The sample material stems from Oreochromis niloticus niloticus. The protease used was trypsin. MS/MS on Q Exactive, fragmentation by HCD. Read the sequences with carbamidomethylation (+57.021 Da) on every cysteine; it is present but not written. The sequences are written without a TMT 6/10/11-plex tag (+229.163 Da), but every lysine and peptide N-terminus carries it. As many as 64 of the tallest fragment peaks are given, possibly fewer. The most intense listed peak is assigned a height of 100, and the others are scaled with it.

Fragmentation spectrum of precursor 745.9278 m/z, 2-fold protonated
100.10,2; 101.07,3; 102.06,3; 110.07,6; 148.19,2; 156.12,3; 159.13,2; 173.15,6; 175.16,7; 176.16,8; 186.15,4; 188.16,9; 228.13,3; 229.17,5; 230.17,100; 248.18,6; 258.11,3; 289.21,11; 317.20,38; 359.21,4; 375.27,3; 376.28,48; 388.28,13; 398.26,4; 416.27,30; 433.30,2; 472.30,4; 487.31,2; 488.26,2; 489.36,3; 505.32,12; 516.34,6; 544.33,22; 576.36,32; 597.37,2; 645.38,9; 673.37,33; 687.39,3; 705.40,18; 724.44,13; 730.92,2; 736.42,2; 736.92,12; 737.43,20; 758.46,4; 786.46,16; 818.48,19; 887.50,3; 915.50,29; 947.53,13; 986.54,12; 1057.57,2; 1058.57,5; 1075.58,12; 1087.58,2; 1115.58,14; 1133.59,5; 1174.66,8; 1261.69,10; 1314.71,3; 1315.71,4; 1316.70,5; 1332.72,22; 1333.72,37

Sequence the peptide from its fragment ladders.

The precursor's neutral mass is 1489.841 Da, given m/z 745.9278 and charge 2+.

y series from the C-terminal end, starting value H2O + H+ (19.018):
y1 376.28: +357.26 = K(+229.16)
y2 505.32: +129.04 = E
y3 576.36: +71.04 = A
y4 705.40: +129.04 = E
y5 818.48: +113.08 = L/I
y6 947.53: +129.05 = E
y7 1075.58: +128.05 = Q
y8 1174.66: +99.08 = V
Step from the last y ion to MH+: 316.19 = S with the terminal +229.16

Beginning at a proton (1.007), read the b ions from the N-terminus:
b1 317.20: +316.19 = S with the terminal +229.16
b2 416.27: +99.07 = V
b3 544.33: +128.06 = Q
b4 673.37: +129.04 = E
b5 786.46: +113.09 = L/I
b6 915.50: +129.04 = E
b7 986.54: +71.04 = A
b8 1115.58: +129.04 = E
Whole peptide (MH+, less water) minus the last b ion: 357.26 = K(+229.16)

Peptide match SVQELEAEK; calc. mass 1489.839 Da. Note that the steps do not separate L from I.

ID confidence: 0.99
Ion assignments: 376.28: y1, 505.32: y2, 576.36: y3, 705.40: y4, 818.48: y5, 947.53: y6, 1075.58: y7, 1174.66: y8, 317.20: b1, 416.27: b2, 544.33: b3, 673.37: b4, 786.46: b5, 915.50: b6, 986.54: b7, 1115.58: b8, 487.31: y2-H2O, 687.39: y4-H2O, 1057.57: y7-H2O, 1058.57: y7-NH3, 398.26: b2-H2O, 289.21: a1, 388.28: a2, 516.34: a3, 645.38: a4, 758.46: a5, 887.50: a6, 736.92: prec-H2O++, 228.13: VQ internal, 258.11: QE internal, 101.07: immonium Q, 102.06: immonium E, 230.17: tag ion, 737.43: prec-H2O++ isotope